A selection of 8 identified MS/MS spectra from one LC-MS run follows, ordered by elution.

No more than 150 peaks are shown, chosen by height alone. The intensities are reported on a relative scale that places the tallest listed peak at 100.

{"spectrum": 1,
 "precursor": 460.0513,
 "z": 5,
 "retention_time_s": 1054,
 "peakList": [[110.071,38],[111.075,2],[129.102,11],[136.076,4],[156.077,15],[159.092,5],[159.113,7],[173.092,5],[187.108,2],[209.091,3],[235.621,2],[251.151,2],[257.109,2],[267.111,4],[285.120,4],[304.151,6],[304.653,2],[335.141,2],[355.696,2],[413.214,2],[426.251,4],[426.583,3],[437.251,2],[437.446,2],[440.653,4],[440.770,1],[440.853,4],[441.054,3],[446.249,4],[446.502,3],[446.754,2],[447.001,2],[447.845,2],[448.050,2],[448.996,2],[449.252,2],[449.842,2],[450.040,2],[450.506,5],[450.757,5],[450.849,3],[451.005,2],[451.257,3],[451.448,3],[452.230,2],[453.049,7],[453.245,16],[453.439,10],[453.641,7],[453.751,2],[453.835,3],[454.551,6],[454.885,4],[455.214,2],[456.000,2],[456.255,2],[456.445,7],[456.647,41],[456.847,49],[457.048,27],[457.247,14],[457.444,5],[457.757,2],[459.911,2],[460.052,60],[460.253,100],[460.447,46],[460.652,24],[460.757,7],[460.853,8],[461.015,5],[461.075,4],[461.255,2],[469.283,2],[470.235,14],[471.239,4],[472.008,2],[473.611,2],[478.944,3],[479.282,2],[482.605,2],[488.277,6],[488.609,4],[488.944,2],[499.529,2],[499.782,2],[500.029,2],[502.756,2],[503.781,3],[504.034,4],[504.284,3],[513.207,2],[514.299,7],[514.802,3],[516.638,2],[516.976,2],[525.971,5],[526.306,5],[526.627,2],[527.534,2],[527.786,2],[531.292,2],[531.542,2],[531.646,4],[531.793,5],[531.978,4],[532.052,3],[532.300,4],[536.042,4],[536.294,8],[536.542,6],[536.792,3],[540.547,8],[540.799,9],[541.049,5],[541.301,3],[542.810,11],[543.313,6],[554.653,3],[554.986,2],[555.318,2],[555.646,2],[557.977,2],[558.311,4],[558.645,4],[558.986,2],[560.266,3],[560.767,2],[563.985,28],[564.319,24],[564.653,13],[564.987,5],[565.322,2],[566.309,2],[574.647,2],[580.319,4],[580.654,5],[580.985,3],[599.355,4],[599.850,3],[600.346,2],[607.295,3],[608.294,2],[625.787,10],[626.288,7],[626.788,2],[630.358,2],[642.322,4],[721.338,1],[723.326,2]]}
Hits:
* QRIIRTGRTGHWLNHGKEH | 0.90
Modified residues: none
Calculated mass: 2295.2209 Da
Precursor mass error: -0.4 ppm
Cleavages seen: 8 of 18
Residues whose order the peaks leave open: Q1-H11
Fragment ions:
m/z 460.253: precursor(5+) isotope
m/z 460.052: precursor(5+)
m/z 456.847: precursor-NH3(5+) isotope
m/z 456.647: precursor-NH3(5+)
m/z 110.071: imm H
m/z 563.985: b14(3+)
m/z 457.048: precursor-NH3(5+) 2nd isotope
m/z 564.319: b14(3+) isotope
m/z 156.077: y1
m/z 470.235: y4
m/z 457.247: precursor-NH3(5+) 3rd isotope
m/z 564.653: b14(3+) 2nd isotope
m/z 456.445: precursor-H2O(5+)
m/z 304.151: y5(2+)
m/z 488.277: b12(3+)
m/z 526.306: b13(3+) isotope
m/z 159.092: imm W
m/z 525.971: b13(3+)
m/z 564.987: b14(3+) 3rd isotope
m/z 488.609: b12(3+) isotope
m/z 471.239: y4 isotope
m/z 285.120: y2
m/z 267.111: y2-H2O
m/z 426.251: b11(3+)
m/z 607.295: y5
m/z 426.583: b11(3+) isotope
m/z 452.230: y4-H2O
m/z 630.358: b11-NH3(2+)
m/z 488.944: b12(3+) 2nd isotope
m/z 235.621: y4(2+)
m/z 111.075: imm H isotope
m/z 413.214: y3
m/z 304.653: y5(2+) isotope
m/z 608.294: y5 isotope
m/z 721.338: y6

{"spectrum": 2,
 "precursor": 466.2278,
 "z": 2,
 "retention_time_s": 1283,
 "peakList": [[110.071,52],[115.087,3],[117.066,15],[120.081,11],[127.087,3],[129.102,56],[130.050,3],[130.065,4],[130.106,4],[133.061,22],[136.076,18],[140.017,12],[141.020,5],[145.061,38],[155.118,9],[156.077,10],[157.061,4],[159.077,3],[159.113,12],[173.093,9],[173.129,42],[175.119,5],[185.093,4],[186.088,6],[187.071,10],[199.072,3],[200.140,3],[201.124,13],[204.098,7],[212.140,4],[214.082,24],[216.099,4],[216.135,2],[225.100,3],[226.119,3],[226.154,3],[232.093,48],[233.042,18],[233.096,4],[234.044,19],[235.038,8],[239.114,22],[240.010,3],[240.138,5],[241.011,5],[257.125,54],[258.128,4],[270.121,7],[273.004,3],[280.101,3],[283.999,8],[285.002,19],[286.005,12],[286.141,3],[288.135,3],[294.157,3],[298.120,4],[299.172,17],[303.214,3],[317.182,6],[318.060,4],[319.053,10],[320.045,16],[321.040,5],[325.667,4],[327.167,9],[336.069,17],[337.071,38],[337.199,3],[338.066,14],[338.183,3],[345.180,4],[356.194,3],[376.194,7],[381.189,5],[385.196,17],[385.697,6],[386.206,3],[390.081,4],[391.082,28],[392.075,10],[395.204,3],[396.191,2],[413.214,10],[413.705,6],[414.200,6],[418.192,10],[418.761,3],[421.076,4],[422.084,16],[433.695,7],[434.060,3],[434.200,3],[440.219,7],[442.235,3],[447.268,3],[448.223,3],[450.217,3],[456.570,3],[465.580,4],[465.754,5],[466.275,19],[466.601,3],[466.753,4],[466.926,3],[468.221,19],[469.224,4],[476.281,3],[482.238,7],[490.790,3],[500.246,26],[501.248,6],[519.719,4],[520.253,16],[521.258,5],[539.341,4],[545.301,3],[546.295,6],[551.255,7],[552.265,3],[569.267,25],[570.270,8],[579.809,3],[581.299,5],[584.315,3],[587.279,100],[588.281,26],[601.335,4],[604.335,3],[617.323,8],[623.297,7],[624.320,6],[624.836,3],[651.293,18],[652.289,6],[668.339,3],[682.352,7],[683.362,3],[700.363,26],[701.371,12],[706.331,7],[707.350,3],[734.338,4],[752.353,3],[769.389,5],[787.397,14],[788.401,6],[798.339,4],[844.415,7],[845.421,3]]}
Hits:
* SGSLSLSHGS | 0.98
Modified residues: none
Calculated mass: 930.4407 Da
Precursor mass error: +0.4 ppm
Cleavages seen: 7 of 9
Residues whose order the peaks leave open: L6-H8
Fragment ions:
m/z 587.279: y6
m/z 110.071: imm H
m/z 232.093: b3
m/z 145.061: b2
m/z 700.363: y7
m/z 588.281: y6 isotope
m/z 500.246: y5
m/z 569.267: y6-H2O
m/z 214.082: b3-H2O
m/z 385.196: b8(2+)
m/z 117.066: a2
m/z 787.397: y8
m/z 701.371: y7 isotope
m/z 327.167: b4-H2O
m/z 570.270: y6-H2O isotope
m/z 482.238: y5-H2O
m/z 844.415: y9
m/z 682.352: y7-H2O
m/z 376.194: b8-H2O(2+)
m/z 204.098: a3
m/z 413.705: b9(2+)
m/z 317.182: a4
m/z 385.697: b8(2+) isotope
m/z 788.401: y8 isotope
m/z 501.248: y5 isotope
m/z 414.200: b5-H2O
m/z 769.389: b8
m/z 233.096: b3 isotope
m/z 345.180: b4
m/z 845.421: y9 isotope
m/z 338.183: int LSH
m/z 395.204: int LSHG
m/z 683.362: y7-H2O isotope

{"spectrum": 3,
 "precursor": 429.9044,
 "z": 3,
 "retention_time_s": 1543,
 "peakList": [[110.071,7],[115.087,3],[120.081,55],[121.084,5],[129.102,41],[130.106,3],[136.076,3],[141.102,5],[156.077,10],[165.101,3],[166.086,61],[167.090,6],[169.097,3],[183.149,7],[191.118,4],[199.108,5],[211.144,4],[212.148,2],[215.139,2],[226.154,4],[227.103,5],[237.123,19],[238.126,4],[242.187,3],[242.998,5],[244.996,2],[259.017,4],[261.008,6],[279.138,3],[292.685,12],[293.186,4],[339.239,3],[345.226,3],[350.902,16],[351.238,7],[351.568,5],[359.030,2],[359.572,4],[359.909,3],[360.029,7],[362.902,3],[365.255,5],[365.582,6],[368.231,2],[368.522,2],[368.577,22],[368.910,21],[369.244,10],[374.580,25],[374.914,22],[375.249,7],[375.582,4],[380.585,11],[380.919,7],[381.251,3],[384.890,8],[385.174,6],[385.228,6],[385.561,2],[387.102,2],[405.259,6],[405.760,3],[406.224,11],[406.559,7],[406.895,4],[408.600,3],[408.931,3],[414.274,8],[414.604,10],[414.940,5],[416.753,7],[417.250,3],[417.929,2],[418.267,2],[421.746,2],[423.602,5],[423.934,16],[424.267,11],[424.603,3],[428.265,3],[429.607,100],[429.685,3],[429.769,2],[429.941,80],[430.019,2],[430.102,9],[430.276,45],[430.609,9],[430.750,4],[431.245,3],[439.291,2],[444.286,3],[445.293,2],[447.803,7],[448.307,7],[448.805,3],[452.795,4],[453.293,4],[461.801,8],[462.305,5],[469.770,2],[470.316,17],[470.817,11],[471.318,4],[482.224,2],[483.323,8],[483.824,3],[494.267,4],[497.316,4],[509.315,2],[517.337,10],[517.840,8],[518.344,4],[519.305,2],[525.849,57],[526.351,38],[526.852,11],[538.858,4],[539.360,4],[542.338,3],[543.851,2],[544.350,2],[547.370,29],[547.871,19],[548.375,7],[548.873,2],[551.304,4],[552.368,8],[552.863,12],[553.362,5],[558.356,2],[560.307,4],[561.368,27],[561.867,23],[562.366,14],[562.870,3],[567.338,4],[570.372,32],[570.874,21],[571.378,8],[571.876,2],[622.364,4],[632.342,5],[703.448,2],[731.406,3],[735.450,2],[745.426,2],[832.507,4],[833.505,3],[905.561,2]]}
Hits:
* APESAPLKSKM[Oxidation]I | 0.90
Modified residues: oxidation on M11
Calculated mass: 1286.6904 Da
Precursor mass error: +0.7 ppm
Cleavages seen: 8 of 11
Residues whose order the peaks leave open: E3-S4, S9-K10, M11-I12
Fragment ions:
m/z 406.224: y11(3+)
m/z 416.753: y7(2+)
m/z 406.559: y11(3+) isotope
m/z 385.174: b4
m/z 141.102: a2
m/z 622.364: y5
m/z 494.267: y4
m/z 832.507: y7
m/z 560.307: y10(2+)
m/z 551.304: y10-H2O(2+)
m/z 406.895: y11(3+) 2nd isotope
m/z 833.505: y7 isotope
m/z 279.138: y2
m/z 169.097: b2
m/z 215.139: y2-CH4SO
m/z 735.450: y6
m/z 368.231: y6(2+)

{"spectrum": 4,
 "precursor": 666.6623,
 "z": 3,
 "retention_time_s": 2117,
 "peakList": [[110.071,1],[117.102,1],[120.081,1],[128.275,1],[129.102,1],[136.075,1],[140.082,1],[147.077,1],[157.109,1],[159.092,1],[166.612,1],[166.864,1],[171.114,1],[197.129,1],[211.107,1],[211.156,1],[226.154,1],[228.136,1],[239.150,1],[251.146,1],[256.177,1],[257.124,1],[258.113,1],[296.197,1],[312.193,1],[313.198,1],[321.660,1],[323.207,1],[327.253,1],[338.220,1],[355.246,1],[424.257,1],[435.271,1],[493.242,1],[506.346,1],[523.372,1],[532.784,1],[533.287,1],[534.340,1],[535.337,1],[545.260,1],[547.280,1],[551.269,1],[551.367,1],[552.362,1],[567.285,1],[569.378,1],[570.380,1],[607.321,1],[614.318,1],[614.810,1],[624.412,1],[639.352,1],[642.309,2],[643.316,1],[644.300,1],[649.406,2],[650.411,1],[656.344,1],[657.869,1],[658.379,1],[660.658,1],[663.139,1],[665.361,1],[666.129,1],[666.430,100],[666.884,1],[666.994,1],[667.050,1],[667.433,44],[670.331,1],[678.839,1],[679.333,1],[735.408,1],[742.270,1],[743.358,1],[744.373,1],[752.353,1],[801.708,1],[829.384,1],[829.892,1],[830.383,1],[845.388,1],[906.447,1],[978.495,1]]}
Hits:
* VQIHEKNGWYTPPKEDG | 0.90
Modified residues: none
Calculated mass: 1996.9643 Da
Precursor mass error: +0.4 ppm
Cleavages seen: 7 of 16
Residues whose order the peaks leave open: V1-Q2, H4-E5, N7-Y10, P13-G17
Fragment ions:
m/z 642.309: y6
m/z 228.136: b2
m/z 643.316: y6 isotope
m/z 743.358: y7
m/z 545.260: y5
m/z 323.207: b3-H2O
m/z 136.075: imm Y
m/z 321.660: y6(2+)
m/z 829.892: y14(2+) isotope
m/z 159.092: imm W
m/z 110.071: imm H
m/z 678.839: b11(2+)
m/z 211.107: b2-NH3
m/z 670.331: b11-NH3(2+)
m/z 735.408: b6
m/z 660.658: precursor-H2O(3+)
m/z 829.384: y14(2+)
m/z 607.321: b5
m/z 424.257: int TPPK

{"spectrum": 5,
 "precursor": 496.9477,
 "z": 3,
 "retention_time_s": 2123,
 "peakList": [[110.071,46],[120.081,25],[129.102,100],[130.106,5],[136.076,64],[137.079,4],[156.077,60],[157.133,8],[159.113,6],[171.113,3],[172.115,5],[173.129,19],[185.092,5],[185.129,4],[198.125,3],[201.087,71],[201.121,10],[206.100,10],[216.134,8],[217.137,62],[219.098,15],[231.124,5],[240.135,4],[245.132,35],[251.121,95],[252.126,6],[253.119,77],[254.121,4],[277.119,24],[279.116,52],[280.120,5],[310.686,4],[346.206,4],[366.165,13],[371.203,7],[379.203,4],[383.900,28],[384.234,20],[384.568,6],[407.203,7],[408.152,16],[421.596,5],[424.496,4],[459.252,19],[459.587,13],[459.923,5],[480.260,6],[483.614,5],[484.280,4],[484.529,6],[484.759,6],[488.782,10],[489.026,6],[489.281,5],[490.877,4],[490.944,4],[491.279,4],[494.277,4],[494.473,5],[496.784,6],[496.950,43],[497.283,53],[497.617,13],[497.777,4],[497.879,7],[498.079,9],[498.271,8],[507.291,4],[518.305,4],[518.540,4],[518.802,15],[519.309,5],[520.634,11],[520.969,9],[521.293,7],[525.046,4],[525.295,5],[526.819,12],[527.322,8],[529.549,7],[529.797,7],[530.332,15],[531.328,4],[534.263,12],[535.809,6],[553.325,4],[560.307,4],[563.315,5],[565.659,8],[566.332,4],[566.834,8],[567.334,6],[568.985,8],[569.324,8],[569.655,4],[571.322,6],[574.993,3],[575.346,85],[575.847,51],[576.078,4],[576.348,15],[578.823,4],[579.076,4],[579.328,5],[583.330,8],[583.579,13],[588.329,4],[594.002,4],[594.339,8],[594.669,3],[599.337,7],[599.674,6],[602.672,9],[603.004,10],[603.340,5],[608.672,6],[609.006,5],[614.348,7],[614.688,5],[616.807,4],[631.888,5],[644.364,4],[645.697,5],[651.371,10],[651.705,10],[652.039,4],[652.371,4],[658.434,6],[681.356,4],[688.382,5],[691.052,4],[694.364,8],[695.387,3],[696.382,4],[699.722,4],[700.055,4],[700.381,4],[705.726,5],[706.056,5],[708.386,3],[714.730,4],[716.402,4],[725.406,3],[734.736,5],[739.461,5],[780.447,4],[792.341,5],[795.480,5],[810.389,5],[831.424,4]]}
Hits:
* [Gln->pyro-Glu]-QDLPTRHKIREL | 0.98
Modified residues: cyclisation to pyroglutamate on the N-terminus
Calculated mass: 1487.8209 Da
Precursor mass error: +0.3 ppm
Cleavages seen: 6 of 11
Residues whose order the peaks leave open: Q1-D2, T5-R6, I9-L12
Fragment ions:
m/z 575.346: y9(2+)
m/z 497.283: precursor(3+) isotope
m/z 575.847: y9(2+) isotope
m/z 110.071: imm H
m/z 496.950: precursor(3+)
m/z 383.900: y9(3+)
m/z 384.234: y9(3+) isotope
m/z 530.332: y4
m/z 576.348: y9(2+) 2nd isotope
m/z 497.617: precursor(3+) 2nd isotope
m/z 526.819: y8(2+)
m/z 566.834: y9-NH3(2+)
m/z 527.322: y8(2+) isotope
m/z 694.364: b6
m/z 407.203: b7-H2O(2+)
m/z 658.434: y5
m/z 567.334: y9-NH3(2+) isotope
m/z 384.568: y9(3+) 2nd isotope
m/z 480.260: b8(2+)
m/z 421.596: y10(3+)
m/z 631.888: y10(2+)
m/z 795.480: y6
m/z 491.279: precursor-NH3(3+)
m/z 566.332: y9-H2O(2+)
m/z 490.944: precursor-H2O(3+)
m/z 518.305: y8-NH3(2+)
m/z 831.424: b7

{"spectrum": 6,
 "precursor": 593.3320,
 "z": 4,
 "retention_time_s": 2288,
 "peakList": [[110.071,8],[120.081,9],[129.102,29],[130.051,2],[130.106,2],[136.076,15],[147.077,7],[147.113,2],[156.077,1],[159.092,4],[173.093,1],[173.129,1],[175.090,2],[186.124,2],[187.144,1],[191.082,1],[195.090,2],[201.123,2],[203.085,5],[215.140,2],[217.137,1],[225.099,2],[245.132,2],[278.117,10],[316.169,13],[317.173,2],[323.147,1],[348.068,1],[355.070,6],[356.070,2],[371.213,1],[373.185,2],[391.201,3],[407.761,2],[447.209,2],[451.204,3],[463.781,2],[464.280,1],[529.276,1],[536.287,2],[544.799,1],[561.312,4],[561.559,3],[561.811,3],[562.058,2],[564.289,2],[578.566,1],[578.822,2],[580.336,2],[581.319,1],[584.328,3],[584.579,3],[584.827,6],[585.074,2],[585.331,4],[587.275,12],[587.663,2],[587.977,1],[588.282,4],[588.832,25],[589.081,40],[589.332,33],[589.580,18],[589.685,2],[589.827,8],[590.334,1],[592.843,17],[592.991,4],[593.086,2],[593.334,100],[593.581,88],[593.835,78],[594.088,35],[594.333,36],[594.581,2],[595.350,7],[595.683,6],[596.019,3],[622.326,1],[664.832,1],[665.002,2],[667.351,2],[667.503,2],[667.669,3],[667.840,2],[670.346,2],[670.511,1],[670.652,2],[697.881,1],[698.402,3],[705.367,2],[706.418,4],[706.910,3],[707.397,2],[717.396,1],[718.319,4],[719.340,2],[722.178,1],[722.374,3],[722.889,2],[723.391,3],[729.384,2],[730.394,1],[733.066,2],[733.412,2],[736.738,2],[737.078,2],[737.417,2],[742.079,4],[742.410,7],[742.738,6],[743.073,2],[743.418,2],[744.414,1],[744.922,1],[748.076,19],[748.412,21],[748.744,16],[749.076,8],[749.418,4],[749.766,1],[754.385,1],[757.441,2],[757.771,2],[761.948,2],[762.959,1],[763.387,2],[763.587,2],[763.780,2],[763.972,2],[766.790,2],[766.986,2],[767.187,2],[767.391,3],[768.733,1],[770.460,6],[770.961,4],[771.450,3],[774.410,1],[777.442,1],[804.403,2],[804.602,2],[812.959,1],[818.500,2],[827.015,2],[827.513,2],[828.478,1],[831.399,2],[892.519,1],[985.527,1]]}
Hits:
* RSEVDMLKIRSEFKRKYGK | 0.90
Modified residues: none
Calculated mass: 2369.3002 Da
Precursor mass error: -0.5 ppm
Cleavages seen: 7 of 18
Residues whose order the peaks leave open: R1-E3, V4-D5, I9-E12, F13-G18
Fragment ions:
m/z 593.334: precursor(4+)
m/z 593.581: precursor(4+) isotope
m/z 593.835: precursor(4+) 2nd isotope
m/z 589.081: precursor-NH3(4+)
m/z 594.088: precursor(4+) 3rd isotope
m/z 589.332: precursor-NH3(4+) isotope
m/z 129.102: y1-H2O
m/z 588.832: precursor-H2O(4+)
m/z 589.580: precursor-NH3(4+) 2nd isotope
m/z 136.076: imm Y
m/z 587.275: b5
m/z 120.081: imm F
m/z 589.827: precursor-NH3(4+) 3rd isotope
m/z 742.410: b18(3+) isotope
m/z 595.350: y14(3+)
m/z 595.683: y14(3+) isotope
m/z 770.460: y12(2+)
m/z 742.738: b18(3+) 2nd isotope
m/z 588.282: b5 isotope
m/z 742.079: b18(3+)
m/z 770.961: y12(2+) isotope
m/z 718.319: b6
m/z 706.418: y11(2+)
m/z 561.312: int EFKR
m/z 596.019: y14(3+) 2nd isotope
m/z 743.073: b18(3+) 3rd isotope
m/z 186.124: y2-H2O
m/z 463.781: y7(2+)
m/z 761.948: y12-NH3(2+)
m/z 827.513: y13(2+) isotope
m/z 831.399: b7
m/z 722.889: b12(2+)
m/z 827.015: y13(2+)
m/z 373.185: b3
m/z 818.500: y13-NH3(2+)
m/z 130.106: y1-H2O isotope
m/z 147.113: y1
m/z 892.519: y14(2+)
m/z 464.280: y7(2+) isotope

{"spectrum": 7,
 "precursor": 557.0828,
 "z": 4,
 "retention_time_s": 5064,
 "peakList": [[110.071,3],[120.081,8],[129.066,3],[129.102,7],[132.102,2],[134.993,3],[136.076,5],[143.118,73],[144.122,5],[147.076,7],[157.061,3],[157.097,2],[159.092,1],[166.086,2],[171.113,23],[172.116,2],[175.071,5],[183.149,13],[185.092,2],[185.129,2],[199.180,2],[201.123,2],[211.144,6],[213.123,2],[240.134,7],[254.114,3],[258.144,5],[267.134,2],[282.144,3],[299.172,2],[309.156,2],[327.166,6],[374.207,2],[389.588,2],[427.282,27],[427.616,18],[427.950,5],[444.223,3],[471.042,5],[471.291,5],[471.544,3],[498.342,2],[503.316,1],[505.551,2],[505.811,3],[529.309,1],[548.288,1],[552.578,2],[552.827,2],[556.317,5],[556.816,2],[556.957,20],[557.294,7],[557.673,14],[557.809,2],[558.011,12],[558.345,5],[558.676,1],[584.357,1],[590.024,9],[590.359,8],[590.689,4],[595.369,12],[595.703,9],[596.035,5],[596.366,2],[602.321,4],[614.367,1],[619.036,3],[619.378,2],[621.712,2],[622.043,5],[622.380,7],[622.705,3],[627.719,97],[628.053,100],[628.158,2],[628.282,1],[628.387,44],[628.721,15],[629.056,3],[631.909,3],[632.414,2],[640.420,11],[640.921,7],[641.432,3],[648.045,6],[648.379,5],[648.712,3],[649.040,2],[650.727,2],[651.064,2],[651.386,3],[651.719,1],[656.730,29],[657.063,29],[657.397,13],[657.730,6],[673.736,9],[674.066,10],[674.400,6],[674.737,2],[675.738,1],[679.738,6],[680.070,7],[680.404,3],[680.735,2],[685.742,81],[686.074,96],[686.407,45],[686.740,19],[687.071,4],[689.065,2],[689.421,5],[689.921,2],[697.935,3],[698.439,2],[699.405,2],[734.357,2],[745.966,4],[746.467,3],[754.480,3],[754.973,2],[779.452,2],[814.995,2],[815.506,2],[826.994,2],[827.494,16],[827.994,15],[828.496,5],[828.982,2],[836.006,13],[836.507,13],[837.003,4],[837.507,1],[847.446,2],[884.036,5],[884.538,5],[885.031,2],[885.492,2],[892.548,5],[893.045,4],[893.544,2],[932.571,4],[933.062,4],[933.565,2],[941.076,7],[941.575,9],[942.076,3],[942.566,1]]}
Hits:
* GLSSPIYIDLRGIVSRPRLL | 0.99
Modified residues: none
Calculated mass: 2224.3056 Da
Precursor mass error: -1.6 ppm
Cleavages seen: 11 of 19
Residues whose order the peaks leave open: G1-L2, R11-R16, P17-L19
Fragment ions:
m/z 628.053: y16(3+) isotope
m/z 627.719: y16(3+)
m/z 686.074: y18(3+) isotope
m/z 685.742: y18(3+)
m/z 143.118: a2
m/z 686.407: y18(3+) 2nd isotope
m/z 628.387: y16(3+) 2nd isotope
m/z 656.730: y17(3+)
m/z 657.063: y17(3+) isotope
m/z 427.282: y11(3+)
m/z 171.113: b2
m/z 686.740: y18(3+) 3rd isotope
m/z 427.616: y11(3+) isotope
m/z 827.494: y14-NH3(2+)
m/z 827.994: y14-NH3(2+) isotope
m/z 628.721: y16(3+) 3rd isotope
m/z 183.149: int PI-CO
m/z 657.397: y17(3+) 2nd isotope
m/z 836.507: y14(2+) isotope
m/z 836.006: y14(2+)
m/z 595.369: y15(3+)
m/z 640.420: y11(2+)
m/z 595.703: y15(3+) isotope
m/z 941.575: y16(2+) isotope
m/z 240.134: b3-H2O
m/z 941.076: y16(2+)
m/z 640.921: y11(2+) isotope
m/z 147.076: int SS-CO
m/z 657.730: y17(3+) 3rd isotope
m/z 211.144: int PI
m/z 327.166: b4-H2O
m/z 175.071: int SS
m/z 892.548: y15(2+)
m/z 884.538: y15-NH3(2+) isotope
m/z 689.421: y12-NH3(2+)
m/z 828.496: y14-NH3(2+) 2nd isotope
m/z 884.036: y15-NH3(2+)
m/z 144.122: a2 isotope
m/z 258.144: b3
m/z 136.076: imm Y
m/z 427.950: y11(3+) 2nd isotope
m/z 596.035: y15(3+) 2nd isotope
m/z 837.003: y14(2+) 2nd isotope
m/z 893.045: y15(2+) isotope
m/z 602.321: int PIYID
m/z 745.966: y13-NH3(2+)
m/z 932.571: y16-NH3(2+)
m/z 157.061: int SS-H2O
m/z 942.076: y16(2+) 2nd isotope
m/z 746.467: y13-NH3(2+) isotope
m/z 754.480: y13(2+)
m/z 631.909: y11-NH3(2+)
m/z 697.935: y12(2+)
m/z 157.097: int SP-CO
m/z 632.414: y11-NH3(2+) isotope
m/z 552.578: precursor-H2O(4+)
m/z 374.207: int PIY
m/z 498.342: y4
m/z 698.439: y12(2+) isotope
m/z 185.092: int SP
m/z 552.827: precursor-NH3(4+)
m/z 201.123: int LS
m/z 389.588: y10(3+)
m/z 596.366: y15(3+) 3rd isotope
m/z 132.102: y1
m/z 689.921: y12-NH3(2+) isotope
m/z 893.544: y15(2+) 2nd isotope
m/z 172.116: b2 isotope
m/z 837.507: y14(2+) 3rd isotope
m/z 503.316: y13(3+)

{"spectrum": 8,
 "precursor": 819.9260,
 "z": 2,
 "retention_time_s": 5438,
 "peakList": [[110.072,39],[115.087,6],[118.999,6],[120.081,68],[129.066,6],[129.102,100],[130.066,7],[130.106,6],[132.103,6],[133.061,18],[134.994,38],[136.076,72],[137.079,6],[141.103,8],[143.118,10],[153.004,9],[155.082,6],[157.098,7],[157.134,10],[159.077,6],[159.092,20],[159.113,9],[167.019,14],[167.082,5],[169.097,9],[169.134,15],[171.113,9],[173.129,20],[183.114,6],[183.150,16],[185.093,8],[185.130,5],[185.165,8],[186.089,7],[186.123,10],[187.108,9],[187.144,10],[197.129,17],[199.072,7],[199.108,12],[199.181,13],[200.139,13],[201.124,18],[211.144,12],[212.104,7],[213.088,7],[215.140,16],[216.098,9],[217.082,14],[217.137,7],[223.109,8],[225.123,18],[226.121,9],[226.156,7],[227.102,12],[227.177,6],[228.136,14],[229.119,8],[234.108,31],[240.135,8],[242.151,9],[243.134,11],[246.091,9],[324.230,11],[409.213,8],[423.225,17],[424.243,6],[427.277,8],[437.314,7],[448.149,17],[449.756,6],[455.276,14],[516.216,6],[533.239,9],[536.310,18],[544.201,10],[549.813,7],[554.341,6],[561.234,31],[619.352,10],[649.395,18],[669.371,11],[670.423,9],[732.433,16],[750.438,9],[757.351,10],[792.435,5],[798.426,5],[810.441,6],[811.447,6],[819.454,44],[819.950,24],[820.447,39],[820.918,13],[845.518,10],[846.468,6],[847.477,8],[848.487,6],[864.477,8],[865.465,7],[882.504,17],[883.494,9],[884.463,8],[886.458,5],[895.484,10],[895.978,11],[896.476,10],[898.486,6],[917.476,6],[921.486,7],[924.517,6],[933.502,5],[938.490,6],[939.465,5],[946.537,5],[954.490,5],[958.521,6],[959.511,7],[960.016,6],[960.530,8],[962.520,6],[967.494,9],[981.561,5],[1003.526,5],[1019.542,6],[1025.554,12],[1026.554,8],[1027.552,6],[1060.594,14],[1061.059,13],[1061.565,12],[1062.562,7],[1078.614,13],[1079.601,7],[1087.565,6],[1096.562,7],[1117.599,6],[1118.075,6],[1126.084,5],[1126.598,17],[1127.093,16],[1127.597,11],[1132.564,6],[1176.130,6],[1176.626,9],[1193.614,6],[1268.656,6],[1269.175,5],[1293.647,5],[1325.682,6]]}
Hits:
* SDMNLPVPDPILLTN | 0.90
Modified residues: none
Calculated mass: 1637.8335 Da
Precursor mass error: +2.4 ppm
Cleavages seen: 6 of 14
Residues whose order the peaks leave open: S1-N4, P8-L13
Fragment ions:
m/z 561.234: b5
m/z 234.108: y2
m/z 133.061: y1
m/z 448.149: b4
m/z 217.082: y2-NH3
m/z 1060.594: y10-H2O
m/z 1078.614: y10
m/z 544.201: b5-NH3
m/z 757.351: b7
m/z 533.239: a5
m/z 216.098: y2-H2O
m/z 864.477: y8-H2O
m/z 865.465: y8-NH3
m/z 981.561: y9

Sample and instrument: Species in the dataset: Escherichia coli and Homo sapiens. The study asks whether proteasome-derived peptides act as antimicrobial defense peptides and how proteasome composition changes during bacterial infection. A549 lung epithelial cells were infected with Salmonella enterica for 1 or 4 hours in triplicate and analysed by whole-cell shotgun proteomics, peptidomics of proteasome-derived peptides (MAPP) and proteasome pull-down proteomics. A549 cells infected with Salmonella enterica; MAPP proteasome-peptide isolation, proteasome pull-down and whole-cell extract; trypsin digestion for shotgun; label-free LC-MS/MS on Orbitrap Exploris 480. Sample conditions: strain: A549; material: cells. The peptides were measured without protease digestion. Data were collected with HCD fragmentation on Orbitrap Exploris 480.